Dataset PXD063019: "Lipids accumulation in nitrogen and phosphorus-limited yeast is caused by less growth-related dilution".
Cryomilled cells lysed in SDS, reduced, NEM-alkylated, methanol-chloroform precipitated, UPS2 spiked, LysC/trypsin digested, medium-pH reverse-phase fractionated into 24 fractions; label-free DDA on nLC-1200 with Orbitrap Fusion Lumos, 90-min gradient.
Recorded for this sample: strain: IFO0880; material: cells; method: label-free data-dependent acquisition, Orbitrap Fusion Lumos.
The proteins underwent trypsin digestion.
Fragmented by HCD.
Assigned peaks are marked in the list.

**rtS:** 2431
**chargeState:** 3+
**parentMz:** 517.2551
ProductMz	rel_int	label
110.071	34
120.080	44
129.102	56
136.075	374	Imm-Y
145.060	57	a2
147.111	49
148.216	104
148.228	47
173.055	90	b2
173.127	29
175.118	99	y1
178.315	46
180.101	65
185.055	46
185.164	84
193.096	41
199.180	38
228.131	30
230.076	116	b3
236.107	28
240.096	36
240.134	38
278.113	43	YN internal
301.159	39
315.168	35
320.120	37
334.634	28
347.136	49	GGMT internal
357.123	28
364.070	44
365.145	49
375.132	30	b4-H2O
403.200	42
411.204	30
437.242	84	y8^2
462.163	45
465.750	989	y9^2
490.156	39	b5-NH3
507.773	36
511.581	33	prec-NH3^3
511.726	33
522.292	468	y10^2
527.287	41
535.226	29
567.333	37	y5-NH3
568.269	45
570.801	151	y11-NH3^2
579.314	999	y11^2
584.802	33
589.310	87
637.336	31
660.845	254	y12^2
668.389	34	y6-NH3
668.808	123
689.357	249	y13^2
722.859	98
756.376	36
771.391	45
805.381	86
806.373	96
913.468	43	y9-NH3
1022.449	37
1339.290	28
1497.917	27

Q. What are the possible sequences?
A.
- DGGYNLGGMTGRPVR (0.99)

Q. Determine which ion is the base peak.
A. m/z 579.314, ion y11^2, the last 11 residues (NLGGMTGRPVR), charge 2+.

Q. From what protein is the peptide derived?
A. Cytosol aminopeptidase family, catalytic domain-domain containing protein (AAT19DRAFT_12096, A0A2T0AFA6, Rhodotorula toruloides), residues 500 to 514; the same sequence is also encoded elsewhere (other genes: 3).